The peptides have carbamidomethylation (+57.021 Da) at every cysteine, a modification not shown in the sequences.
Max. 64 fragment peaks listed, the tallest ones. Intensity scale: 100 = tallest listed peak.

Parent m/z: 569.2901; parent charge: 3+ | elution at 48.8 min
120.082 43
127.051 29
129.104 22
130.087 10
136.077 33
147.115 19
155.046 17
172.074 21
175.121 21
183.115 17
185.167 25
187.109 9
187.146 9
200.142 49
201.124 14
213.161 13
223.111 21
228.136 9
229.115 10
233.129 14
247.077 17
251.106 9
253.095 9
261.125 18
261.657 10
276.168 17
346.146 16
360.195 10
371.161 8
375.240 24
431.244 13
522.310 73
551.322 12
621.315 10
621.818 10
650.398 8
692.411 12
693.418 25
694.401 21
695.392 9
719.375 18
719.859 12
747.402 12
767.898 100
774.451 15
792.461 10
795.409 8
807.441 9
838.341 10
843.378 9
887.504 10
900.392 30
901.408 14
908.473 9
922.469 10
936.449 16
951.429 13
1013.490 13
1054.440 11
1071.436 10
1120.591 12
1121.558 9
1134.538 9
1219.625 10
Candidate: GNPFRPDDDGIFVTR 99%
Monoisotopic mass: 1704.8220 Da | Explained intensity: 36% | Bonds covered: 11 of 14 | Source protein: Erbin (ERBIN, Q96RT1) | Location: 1344-1358 | Taxon: Homo sapiens
Matched peaks: immonium F (120.082), b_2-NH3 (155.046), b_2 (172.074), y_1 (175.121), y_4++ (261.657), y_2 (276.168), y_3 (375.240), y_4 (522.310), y_6 (692.411), y_12++ (719.375), y_13++ (767.898), y_7 (807.441), y_8 (922.469), b_10-NH3 (1054.440), b_10 (1071.436), y_10 (1134.538)

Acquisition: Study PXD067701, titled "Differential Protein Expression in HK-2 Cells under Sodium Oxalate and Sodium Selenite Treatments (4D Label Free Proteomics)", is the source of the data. This sample is of Homo sapiens origin. The sample: strain: HK-2; material: cells. Peptides were produced with trypsin as the protease. For these measurements the instrument was Q Exactive and fragmentation was done by HCD.